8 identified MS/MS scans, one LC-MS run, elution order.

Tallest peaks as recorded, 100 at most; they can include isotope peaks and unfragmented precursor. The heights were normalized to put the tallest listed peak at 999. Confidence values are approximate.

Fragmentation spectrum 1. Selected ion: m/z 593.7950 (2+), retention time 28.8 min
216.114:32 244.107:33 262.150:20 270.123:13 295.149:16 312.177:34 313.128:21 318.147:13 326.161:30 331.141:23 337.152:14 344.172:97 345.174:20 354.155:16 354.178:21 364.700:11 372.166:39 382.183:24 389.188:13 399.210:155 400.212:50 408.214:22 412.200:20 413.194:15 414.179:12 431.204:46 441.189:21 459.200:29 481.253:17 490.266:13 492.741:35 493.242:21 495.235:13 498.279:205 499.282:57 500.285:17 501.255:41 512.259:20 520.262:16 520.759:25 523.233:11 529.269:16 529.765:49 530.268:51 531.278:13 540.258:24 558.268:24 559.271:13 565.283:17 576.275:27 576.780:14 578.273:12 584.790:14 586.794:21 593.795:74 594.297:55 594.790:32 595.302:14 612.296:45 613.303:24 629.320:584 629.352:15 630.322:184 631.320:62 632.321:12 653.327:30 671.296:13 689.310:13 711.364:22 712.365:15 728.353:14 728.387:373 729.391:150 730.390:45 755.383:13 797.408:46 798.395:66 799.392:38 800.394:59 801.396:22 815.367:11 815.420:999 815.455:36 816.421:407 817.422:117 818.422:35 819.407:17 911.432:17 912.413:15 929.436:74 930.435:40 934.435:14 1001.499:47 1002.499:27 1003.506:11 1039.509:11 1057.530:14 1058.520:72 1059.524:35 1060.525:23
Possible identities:
1. GAGWSVMVSHR	confident
Identified fragments: 312.177 [y2] | 399.210 [y3] | 498.279 [y4] | 629.320 [y5] | 728.387 [y6] | 364.700 [y6^2] | 815.420 [y7] | 408.214 [y7^2] | 1001.499 [y8] | 501.255 [y8^2] | 1058.520 [y9] | 529.765 [y9^2] | 565.283 [y10^2] | 372.166 [b4] | 459.200 [b5] | 558.268 [b6] | 689.310 [b7] | 295.149 [y2-17] | 382.183 [y3-17] | 481.253 [y4-17] | 612.296 [y5-17] | 711.364 [y6-17] | 797.408 [y7-18] | 798.395 [y7-17] | 492.741 [y8-17^2] | 520.759 [y9-18^2] | 354.155 [b4-18] | 441.189 [b5-18] | 540.258 [b6-18] | 671.296 [b7-18] | 344.172 [a4] | 431.204 [a5] | 584.790 [p-18^2] | 593.795 [p^2] | 216.114 [GW-28 internal] | 244.107 [GW internal] | 313.128 [GWS-18 internal] | 318.147 [SVM internal] | 331.141 [GWS internal] | 345.174 [a4 13C] | 400.212 [y3 13C] | 493.242 [y8-17^2 13C] | 499.282 [y4 13C] | 500.285 [y4 13C2] | 530.268 [y9^2 13C] | 559.271 [b6 13C] | 594.297 [p^2 13C] | 613.303 [y5-17 13C] | 630.322 [y5 13C] | 631.320 [y5 13C2] | 632.321 [y5 13C3] | 712.365 [y6-17 13C] | 729.391 [y6 13C] | 730.390 [y6 13C2] | 799.392 [y7-17 13C] | 816.421 [y7 13C] | 817.422 [y7 13C2] | 818.422 [y7 13C3] | 1002.499 [y8 13C] | 1003.506 [y8 13C2] | 1059.524 [y9 13C] | 1060.525 [y9 13C2]

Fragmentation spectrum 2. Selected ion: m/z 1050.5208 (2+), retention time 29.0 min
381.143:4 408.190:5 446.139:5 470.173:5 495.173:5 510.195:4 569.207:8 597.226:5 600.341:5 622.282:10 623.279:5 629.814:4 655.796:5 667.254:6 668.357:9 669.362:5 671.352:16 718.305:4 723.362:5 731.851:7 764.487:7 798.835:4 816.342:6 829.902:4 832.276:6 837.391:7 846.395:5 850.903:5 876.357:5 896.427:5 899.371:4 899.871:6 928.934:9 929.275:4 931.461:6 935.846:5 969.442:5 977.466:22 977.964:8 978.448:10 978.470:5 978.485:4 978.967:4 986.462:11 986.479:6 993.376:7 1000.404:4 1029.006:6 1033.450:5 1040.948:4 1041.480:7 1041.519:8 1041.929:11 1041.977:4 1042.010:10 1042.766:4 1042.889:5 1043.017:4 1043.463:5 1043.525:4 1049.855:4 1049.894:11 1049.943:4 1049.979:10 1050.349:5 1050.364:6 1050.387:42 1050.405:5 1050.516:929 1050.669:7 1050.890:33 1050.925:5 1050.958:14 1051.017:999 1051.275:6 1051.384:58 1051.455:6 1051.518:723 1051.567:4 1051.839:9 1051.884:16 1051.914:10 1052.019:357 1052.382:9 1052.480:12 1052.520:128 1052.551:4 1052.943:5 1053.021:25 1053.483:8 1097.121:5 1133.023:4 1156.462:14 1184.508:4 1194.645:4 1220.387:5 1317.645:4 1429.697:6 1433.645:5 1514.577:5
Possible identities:
1. RGAVSAEPYKEEDATSYVK	probable
Identified fragments: 668.357 [y6] | 1041.480 [y9] | 1429.697 [y12] | 671.352 [b7] | 931.461 [b9] | 1317.645 [b12] | 846.395 [b16^2] | 977.466 [b18^2] | 837.391 [b16-18^2] | 1041.519 [p-18^2] | 1050.516 [p^2] | 669.362 [y6 13C] | 977.964 [b18^2 13C] | 978.470 [b18^2 13C2] | 978.967 [b18^2 13C3]

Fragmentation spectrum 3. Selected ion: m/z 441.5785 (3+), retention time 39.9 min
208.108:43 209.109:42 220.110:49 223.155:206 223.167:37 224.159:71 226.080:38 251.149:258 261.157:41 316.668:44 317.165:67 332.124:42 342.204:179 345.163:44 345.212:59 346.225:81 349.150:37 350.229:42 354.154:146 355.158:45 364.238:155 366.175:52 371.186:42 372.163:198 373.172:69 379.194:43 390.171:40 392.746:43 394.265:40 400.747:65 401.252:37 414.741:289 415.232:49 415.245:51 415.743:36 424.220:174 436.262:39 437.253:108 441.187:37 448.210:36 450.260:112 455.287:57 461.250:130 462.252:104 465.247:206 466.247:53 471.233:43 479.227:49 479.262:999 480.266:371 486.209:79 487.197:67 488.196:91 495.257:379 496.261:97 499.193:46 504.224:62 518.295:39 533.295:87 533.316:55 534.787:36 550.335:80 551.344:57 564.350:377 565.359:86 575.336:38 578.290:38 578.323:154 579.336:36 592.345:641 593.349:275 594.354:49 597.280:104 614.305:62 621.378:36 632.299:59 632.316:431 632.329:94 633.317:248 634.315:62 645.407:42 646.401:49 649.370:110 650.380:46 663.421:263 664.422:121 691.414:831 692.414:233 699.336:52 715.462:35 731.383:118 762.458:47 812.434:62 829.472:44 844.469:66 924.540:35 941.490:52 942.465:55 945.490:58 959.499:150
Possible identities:
1. HLIDLVHAYNK	confident
Identified fragments: 261.157 [y2] | 424.220 [y3] | 495.257 [y4] | 632.316 [y5] | 731.383 [y6] | 844.469 [y7] | 959.499 [y8] | 251.149 [b2] | 364.238 [b3] | 479.262 [b4] | 592.345 [b5] | 691.414 [b6] | 414.741 [b7^2] | 450.260 [b8^2] | 941.490 [y8-18] | 942.465 [y8-17] | 346.225 [b3-18] | 461.250 [b4-18] | 223.155 [a2] | 564.350 [a5] | 663.421 [a6] | 342.204 [LID internal] | 349.150 [AYN internal] | 455.287 [LIDL internal] | 465.247 [DLVH internal] | 471.233 [VHAY internal] | 486.209 [HAYN internal] | 224.159 [a2 13C] | 415.245 [b7^2 13C] | 415.743 [b7^2 13C2] | 466.247 [DLVH internal 13C] | 480.266 [b4 13C] | 496.261 [y4 13C] | 593.349 [b5 13C] | 594.354 [b5 13C2] | 633.317 [y5 13C] | 634.315 [y5 13C2] | 664.422 [a6 13C] | 692.414 [b6 13C]

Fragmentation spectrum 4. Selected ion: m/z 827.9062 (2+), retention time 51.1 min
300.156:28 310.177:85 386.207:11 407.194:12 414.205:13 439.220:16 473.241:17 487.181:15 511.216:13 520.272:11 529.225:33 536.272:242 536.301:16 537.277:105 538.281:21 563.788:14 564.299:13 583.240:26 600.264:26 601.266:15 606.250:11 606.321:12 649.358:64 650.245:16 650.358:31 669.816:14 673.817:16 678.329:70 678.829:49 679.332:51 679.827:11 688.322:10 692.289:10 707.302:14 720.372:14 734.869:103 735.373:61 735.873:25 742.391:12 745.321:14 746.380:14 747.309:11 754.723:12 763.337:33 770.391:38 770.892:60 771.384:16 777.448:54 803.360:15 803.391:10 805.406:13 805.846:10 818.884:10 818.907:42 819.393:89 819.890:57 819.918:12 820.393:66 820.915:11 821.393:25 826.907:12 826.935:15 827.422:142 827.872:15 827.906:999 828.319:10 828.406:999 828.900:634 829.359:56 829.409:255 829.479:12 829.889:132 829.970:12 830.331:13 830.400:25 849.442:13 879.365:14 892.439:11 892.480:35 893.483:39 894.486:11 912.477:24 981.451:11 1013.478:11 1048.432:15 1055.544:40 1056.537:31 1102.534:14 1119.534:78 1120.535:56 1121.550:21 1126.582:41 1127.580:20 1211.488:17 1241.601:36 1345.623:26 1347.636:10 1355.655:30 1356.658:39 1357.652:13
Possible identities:
1. DAINDAYDKLPEYK	confident
Identified fragments: 310.177 [y2] | 439.220 [y3] | 536.272 [y4] | 649.358 [y5] | 777.448 [y6] | 892.480 [y7] | 1055.544 [y8] | 1126.582 [y9] | 563.788 [y9^2] | 1241.601 [y10] | 1355.655 [y11] | 678.329 [y11^2] | 734.869 [y12^2] | 770.391 [y13^2] | 300.156 [b3] | 529.225 [b5] | 600.264 [b6] | 1119.534 [b10] | 1345.623 [b12] | 669.816 [y11-17^2] | 511.216 [b5-18] | 583.240 [b6-17] | 745.321 [b7-18] | 819.393 [p-17^2] | 827.906 [p^2] | 407.194 [YDK internal] | 537.277 [y4 13C] | 538.281 [y4 13C2] | 601.266 [b6 13C] | 650.358 [y5 13C] | 678.829 [y11^2 13C] | 679.332 [y11^2 13C2] | 735.373 [y12^2 13C] | 735.873 [y12^2 13C2] | 770.892 [y13^2 13C] | 819.890 [p-17^2 13C] | 820.393 [p-17^2 13C2] | 828.406 [p^2 13C] | 828.900 [p^2 13C2] | 829.409 [p^2 13C3] | 893.483 [y7 13C] | 894.486 [y7 13C2] | 1120.535 [b10 13C] | 1127.580 [y9 13C] | 1356.658 [y11 13C] | 1357.652 [y11 13C2]

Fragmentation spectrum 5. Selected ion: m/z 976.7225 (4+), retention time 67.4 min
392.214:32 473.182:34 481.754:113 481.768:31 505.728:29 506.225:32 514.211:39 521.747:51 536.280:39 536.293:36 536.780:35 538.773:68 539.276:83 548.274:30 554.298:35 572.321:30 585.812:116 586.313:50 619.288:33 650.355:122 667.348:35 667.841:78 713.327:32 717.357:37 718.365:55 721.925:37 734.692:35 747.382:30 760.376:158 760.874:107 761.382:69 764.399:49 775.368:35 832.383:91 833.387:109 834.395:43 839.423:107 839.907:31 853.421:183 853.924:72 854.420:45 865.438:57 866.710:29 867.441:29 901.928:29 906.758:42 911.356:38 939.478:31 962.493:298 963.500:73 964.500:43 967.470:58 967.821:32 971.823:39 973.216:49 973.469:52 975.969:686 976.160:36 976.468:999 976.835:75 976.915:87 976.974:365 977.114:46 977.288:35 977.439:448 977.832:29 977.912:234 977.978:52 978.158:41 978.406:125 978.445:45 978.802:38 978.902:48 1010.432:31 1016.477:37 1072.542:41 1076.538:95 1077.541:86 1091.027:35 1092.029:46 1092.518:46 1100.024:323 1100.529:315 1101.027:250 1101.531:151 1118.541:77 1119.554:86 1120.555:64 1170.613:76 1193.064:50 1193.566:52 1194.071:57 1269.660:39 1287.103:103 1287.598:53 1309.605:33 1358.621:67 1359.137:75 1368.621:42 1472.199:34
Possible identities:
1. KFIHISTDEVYGEWPAGSC(+57.02)HETAVLNPTNPYAATK	probable
Identified fragments: 650.355 [y6] | 764.399 [y7] | 865.438 [y8] | 962.493 [y9] | 481.754 [y9^2] | 1076.538 [y10] | 538.773 [y10^2] | 1100.024 [y21^2] | 1193.064 [y22^2] | 536.280 [b9^2] | 1170.613 [b10] | 585.812 [b10^2] | 667.348 [b11^2] | 760.376 [b13^2] | 853.421 [b14^2] | 901.928 [b15^2] | 747.382 [y7-17] | 1091.027 [y21-18^2] | 1358.621 [y25-18^2] | 473.182 [PAGSC(+57.02) internal] | 536.780 [b9^2 13C] | 539.276 [y10^2 13C] | 586.313 [b10^2 13C] | 760.874 [b13^2 13C] | 761.382 [b13^2 13C2] | 853.924 [b14^2 13C] | 854.420 [b14^2 13C2] | 963.500 [y9 13C] | 964.500 [y9 13C2] | 1077.541 [y10 13C] | 1100.529 [y21^2 13C] | 1101.027 [y21^2 13C2] | 1101.531 [y21^2 13C3] | 1193.566 [y22^2 13C] | 1194.071 [y22^2 13C2]

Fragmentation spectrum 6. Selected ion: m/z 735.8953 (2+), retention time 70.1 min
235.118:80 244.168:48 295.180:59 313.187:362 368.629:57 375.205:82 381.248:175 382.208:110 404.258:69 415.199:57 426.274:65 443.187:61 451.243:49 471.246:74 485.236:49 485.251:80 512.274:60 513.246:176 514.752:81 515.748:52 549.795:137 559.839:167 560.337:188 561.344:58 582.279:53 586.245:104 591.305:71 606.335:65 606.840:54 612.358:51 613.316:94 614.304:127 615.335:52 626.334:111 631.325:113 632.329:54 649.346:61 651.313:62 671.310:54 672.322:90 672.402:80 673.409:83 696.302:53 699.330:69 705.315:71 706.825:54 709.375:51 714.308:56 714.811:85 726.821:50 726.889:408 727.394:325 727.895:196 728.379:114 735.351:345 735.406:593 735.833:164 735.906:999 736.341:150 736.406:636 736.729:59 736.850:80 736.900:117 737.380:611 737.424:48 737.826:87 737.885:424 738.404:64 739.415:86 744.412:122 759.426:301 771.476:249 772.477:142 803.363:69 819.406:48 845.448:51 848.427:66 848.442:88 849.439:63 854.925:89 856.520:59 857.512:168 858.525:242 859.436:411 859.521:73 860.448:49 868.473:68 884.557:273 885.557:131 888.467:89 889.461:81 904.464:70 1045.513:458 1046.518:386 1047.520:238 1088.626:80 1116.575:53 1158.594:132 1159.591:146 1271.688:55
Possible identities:
1. QALIWDIQQMPK	confident
Identified fragments: 244.168 [y2] | 375.205 [y3] | 631.325 [y5] | 744.412 [y6] | 859.436 [y7] | 1045.513 [y8] | 1158.594 [y9] | 1271.688 [y10] | 313.187 [b3] | 426.274 [b4] | 612.358 [b5] | 614.304 [y5-17] | 514.752 [y8-17^2] | 295.180 [b3-18] | 709.375 [b6-18] | 726.889 [p-18^2] | 415.199 [IWD internal] | 485.236 [DIQQ internal] | 632.329 [y5 13C] | 727.394 [p-18^2 13C] | 727.895 [p-18^2 13C2] | 1046.518 [y8 13C] | 1047.520 [y8 13C2] | 1159.591 [y9 13C]

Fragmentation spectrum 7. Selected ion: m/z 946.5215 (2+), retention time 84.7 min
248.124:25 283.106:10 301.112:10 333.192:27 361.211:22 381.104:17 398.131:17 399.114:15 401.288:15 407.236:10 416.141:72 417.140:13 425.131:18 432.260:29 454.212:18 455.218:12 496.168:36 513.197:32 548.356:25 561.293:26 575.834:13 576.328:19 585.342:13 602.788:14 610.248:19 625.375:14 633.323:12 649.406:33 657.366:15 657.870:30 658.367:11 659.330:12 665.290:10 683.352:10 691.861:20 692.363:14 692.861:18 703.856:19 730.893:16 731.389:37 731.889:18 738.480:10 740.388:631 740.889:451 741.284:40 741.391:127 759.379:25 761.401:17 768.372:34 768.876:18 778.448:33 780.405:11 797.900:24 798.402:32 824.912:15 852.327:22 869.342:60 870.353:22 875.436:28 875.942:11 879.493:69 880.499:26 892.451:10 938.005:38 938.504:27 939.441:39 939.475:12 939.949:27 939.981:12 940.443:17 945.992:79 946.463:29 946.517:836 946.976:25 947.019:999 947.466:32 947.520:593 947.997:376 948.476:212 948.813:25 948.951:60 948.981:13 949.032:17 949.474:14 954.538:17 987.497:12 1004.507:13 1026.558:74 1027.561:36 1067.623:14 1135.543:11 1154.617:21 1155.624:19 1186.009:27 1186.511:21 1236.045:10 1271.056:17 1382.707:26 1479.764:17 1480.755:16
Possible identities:
1. RIQNIIESLTYEVWK	probable
Identified fragments: 333.192 [y2] | 432.260 [y3] | 561.293 [y4] | 625.375 [b5] | 954.538 [b8] | 1067.623 [b9] | 730.893 [b12^2] | 575.834 [b10-18^2] | 576.328 [b10-17^2] | 657.366 [b11-18^2] | 938.005 [p-17^2] | 946.517 [p^2] | 938.504 [p-17^2 13C] | 947.019 [p^2 13C] | 947.520 [p^2 13C2]

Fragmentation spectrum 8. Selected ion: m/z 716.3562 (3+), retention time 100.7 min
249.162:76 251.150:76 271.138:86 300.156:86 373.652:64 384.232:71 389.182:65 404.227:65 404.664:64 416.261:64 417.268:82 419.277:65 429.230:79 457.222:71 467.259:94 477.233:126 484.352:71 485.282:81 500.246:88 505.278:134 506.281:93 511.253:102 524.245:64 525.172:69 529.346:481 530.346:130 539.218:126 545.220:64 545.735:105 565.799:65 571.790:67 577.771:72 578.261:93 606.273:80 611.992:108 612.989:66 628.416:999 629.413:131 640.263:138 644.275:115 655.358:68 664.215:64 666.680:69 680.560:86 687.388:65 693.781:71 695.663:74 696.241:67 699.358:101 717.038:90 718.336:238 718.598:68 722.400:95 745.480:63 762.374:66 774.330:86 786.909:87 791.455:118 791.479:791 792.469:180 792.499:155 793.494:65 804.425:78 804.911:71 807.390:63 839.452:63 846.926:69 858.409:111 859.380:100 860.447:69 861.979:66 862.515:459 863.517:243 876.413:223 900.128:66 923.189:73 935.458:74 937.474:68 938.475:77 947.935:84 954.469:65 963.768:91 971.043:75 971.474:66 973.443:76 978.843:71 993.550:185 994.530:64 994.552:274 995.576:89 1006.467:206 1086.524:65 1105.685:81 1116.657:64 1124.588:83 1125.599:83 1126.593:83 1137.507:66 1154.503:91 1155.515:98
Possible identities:
1. NGVLTFDEFMMAYVLLQR	confident
Identified fragments: 416.261 [y3] | 529.346 [y4] | 628.416 [y5] | 791.479 [y6] | 862.515 [y7] | 993.550 [y8] | 1124.588 [y9] | 271.138 [b3] | 876.413 [b8] | 1154.503 [b10] | 467.259 [b5-18] | 858.409 [b8-18] | 859.380 [b8-17] | 1006.467 [b9-17] | 1137.507 [b10-17] | 477.233 [LTFD internal] | 530.346 [y4 13C] | 863.517 [y7 13C] | 1125.599 [y9 13C] | 1126.593 [y9 13C2] | 1155.515 [b10 13C]

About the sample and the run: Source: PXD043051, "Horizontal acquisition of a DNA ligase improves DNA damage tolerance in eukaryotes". The sample was taken from Adineta vaga. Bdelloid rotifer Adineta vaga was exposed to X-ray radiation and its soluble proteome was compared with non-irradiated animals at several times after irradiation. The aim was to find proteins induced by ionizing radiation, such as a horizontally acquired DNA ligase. Sample conditions: material: whole animal soluble protein extract. The peptides come from proteins digested with trypsin. The data come from timsTOF Pro.